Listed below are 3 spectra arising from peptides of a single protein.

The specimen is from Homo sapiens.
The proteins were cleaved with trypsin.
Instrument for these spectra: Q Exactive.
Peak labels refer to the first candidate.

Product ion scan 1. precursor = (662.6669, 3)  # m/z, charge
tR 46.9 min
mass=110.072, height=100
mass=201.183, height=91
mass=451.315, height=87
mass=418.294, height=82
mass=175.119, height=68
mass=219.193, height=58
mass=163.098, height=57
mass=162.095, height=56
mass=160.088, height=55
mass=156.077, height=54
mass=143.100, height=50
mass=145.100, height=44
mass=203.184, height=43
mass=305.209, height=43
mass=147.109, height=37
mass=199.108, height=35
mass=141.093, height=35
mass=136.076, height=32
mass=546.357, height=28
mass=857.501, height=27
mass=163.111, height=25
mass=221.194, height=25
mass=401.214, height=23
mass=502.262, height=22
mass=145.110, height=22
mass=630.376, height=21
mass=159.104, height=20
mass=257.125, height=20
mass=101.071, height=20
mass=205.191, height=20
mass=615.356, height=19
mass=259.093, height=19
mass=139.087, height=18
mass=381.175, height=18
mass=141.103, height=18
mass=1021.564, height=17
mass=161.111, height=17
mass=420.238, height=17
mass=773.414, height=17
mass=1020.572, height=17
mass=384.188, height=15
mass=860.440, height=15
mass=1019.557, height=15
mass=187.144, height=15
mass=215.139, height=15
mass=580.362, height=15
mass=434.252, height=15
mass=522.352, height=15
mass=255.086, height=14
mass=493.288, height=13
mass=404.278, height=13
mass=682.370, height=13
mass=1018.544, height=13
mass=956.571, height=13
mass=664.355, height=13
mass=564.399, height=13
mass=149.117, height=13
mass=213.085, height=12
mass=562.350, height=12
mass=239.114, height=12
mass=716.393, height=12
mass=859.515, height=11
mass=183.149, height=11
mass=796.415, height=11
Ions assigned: {"y1": 175.119, "y3": 401.214, "y4": 502.262, "y6": 716.393, "y7": 773.414, "y8": 860.440, "b1": 418.294, "b2": 546.357, "y3-17": 384.188, "immonium Q": 101.071}
Shortlist:
  [iTRAQ8plex]-IQC[Carbamidomethyl]SFDASGTLTPER: 0.99

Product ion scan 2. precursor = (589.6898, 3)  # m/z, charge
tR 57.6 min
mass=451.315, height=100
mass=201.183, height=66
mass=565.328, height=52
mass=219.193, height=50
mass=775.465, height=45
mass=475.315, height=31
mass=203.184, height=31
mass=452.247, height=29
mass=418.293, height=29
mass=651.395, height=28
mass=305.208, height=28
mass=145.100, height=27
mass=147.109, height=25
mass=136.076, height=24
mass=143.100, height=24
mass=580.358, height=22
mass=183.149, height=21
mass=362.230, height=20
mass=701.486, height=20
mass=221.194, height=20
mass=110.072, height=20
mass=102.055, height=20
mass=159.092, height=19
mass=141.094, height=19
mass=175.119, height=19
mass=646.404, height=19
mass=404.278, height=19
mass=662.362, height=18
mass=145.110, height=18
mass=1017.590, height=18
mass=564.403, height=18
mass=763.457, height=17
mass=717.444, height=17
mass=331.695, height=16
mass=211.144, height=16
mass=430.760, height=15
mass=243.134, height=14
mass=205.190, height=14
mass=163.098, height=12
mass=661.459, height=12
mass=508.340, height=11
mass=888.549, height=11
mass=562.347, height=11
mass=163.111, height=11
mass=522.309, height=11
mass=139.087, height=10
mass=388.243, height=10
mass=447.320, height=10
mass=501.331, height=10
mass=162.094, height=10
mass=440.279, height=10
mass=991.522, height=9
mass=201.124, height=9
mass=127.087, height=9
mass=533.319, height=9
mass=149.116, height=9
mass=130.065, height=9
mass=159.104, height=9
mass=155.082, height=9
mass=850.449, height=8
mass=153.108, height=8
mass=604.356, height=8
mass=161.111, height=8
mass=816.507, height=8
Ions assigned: {"y1": 451.315, "y2": 580.358, "y3": 651.395, "b1": 452.247, "b2": 565.328, "b4": 775.465, "b5": 888.549, "b6": 1017.590, "y2-18": 562.347, "b2-64": 501.331, "immonium E": 102.055, "tag ion": 305.208}
Shortlist:
  [iTRAQ8plex]-M[Oxidation]LPLLEVAEK[iTRAQ8plex]: 0.99

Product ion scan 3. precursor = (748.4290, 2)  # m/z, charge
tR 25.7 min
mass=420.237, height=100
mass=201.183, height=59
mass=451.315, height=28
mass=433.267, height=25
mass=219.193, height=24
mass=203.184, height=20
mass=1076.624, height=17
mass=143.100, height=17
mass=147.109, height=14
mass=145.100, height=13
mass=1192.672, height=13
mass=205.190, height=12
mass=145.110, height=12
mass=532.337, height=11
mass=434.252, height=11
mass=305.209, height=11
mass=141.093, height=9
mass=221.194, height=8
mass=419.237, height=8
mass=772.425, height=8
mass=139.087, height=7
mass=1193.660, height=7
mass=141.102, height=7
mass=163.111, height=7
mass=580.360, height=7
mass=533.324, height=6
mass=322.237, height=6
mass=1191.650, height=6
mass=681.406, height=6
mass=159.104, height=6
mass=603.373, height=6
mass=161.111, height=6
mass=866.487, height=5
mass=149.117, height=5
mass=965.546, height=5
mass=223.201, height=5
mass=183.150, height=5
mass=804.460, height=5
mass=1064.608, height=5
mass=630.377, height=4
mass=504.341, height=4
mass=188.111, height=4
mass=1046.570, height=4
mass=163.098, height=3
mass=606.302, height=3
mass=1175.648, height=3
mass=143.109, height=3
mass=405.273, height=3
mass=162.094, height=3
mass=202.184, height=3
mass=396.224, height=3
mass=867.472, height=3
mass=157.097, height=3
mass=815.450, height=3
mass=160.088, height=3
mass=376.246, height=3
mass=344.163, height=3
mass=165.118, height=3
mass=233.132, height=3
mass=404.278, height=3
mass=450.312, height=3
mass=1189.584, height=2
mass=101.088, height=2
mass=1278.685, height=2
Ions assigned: {"y1": 451.315, "y2": 580.360, "y3": 681.406, "y5": 866.487, "y7": 1076.624, "b1": 420.237, "b3": 630.377, "b5": 815.450, "y4-18^2+": 396.224, "tag ion": 305.209}
Shortlist:
  [iTRAQ8plex]-DPLGQTEK[iTRAQ8plex]: 0.98

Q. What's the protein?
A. Olfactomedin-like protein 3 (OLFML3, Q9NRN5).

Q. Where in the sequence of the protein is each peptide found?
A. MLPLLEVAEK (62-71), DPLGQTEK (161-168), IQCSFDASGTLTPER (345-359).

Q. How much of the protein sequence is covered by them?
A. The peptides include 33 of the 406 residues of the protein (8%).